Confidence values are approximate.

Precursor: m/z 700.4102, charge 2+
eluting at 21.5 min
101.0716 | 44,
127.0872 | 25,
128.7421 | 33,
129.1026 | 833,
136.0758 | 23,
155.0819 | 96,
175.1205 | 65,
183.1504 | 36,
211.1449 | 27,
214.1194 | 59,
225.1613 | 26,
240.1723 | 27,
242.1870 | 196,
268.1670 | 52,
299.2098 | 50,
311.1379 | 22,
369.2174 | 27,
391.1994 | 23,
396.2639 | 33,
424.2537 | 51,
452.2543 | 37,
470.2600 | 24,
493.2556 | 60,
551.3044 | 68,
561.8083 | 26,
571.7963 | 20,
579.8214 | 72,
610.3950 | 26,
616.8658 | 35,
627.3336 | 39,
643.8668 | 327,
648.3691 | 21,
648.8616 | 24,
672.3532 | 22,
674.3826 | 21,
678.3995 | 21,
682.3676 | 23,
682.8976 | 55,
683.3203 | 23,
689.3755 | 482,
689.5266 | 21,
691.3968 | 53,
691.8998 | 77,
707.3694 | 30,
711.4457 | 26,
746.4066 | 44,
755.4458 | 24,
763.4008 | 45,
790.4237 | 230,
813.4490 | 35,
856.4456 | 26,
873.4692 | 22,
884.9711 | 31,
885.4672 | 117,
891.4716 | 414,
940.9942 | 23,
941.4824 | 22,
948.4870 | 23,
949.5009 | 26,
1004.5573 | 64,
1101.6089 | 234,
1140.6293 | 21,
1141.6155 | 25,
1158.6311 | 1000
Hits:
  LKGPITTPVGGGFR	0.99
Formula: C64H106N18O17 | Monoisotopic mass: 1398.7983 Da | Error: +5.4 ppm | Matched intensity: 66% | Bond coverage: 9 of 13 | Protein match: Isocitrate dehydrogenase (NAD(+)) (GFC01_06970, A0A6N7IPR2) | Position in protein: 66-79 | Peptide ends: one end was not made by the enzyme | Residues the ladder does not order: P8-V9, G10-F13
Matched peaks: 127.09 [internal GP-28]; 155.08 [internal GP]; 175.12 [y1]; 183.15 [internal PI-28]; 211.14 [internal PI]; 214.12 [internal VGG]; 225.16 [b2-17]; 242.19 [b2]; 268.17 [internal GPI]; 299.21 [b3]; 369.22 [internal GPIT]; 396.26 [b4]; 493.26 [y5]; 551.30 [y11^2]; 579.82 [y12^2]; 610.40 [b6]; 643.87 [y13^2]; 672.35 [y7-17]; 689.38 [y7]; 691.90 [precursor-17^2]; 711.45 [b7]; 790.42 [y8]; 873.47 [y9-18]; 891.47 [y9]; 1004.56 [y10]; 1101.61 [y11]; 1140.63 [y12-18]; 1158.63 [y12]

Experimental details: This sample is of Desulfofundulus sp. TPOSR origin. Sample details: strain: TPOSR (DSM 110707); genome: GCF_011393055.1; material: cells; treatment: lactate (20 mM) as electron donor; time: mid-exponential phase. Protein digestion was performed with trypsin. Instrument: Orbitrap Exploris 480; fragmentation: HCD.